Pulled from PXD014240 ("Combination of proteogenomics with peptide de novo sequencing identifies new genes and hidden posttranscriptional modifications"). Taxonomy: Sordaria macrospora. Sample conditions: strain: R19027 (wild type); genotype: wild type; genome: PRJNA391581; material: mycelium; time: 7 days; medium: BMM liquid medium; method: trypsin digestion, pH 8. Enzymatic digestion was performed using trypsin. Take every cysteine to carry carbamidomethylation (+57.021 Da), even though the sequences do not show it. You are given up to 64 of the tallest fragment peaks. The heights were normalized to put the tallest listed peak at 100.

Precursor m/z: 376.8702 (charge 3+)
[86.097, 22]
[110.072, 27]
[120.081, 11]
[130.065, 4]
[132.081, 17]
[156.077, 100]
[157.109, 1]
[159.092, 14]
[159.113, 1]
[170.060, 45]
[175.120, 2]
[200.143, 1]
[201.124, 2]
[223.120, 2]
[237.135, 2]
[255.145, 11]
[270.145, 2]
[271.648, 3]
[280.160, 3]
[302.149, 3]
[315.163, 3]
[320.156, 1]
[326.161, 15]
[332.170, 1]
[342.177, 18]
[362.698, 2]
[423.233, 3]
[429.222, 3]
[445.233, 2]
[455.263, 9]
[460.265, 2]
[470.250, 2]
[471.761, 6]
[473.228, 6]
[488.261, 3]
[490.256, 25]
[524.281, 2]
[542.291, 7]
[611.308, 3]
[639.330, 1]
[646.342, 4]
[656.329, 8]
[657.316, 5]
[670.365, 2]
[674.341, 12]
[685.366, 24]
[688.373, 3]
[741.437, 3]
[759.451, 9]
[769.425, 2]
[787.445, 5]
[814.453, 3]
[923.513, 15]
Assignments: 86.10 (Imm-L/I), 110.07 (Imm-H), 120.08 (Imm-F), 156.08 (y1), 159.09 (Imm-W), 201.12 (internal-SL), 237.14 (y2-H2O), 255.15 (y2), 271.65 (y5²⁺), 326.16 (b2-NH3), 342.18 (y3), 429.22 (b7-NH3²⁺), 455.26 (y4), 471.76 (y8²⁺), 473.23 (b3-NH3), 488.26 (internal-RFPS), 490.26 (b3), 524.28 (y5-H2O), 542.29 (y5), 646.34 (a5), 656.33 (b5-H2O), 657.32 (b5-NH3), 674.34 (b5)
Putative IDs: {"WRFPSLSVH": "confident, 99%"}
Modifications: none
Calculated mass: 1127.5876 Da
Precursor error: +1.0 ppm
Matched intensity: 65%
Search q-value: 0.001
Protein match: Peptidase M20 dimerisation domain-containing protein (SMACR_06937, A0A8S8ZS56)
Protein's organism: Sordaria macrospora
Measured neutral mass: 1127.589 Da
Residues the ladder does not order: R2-F3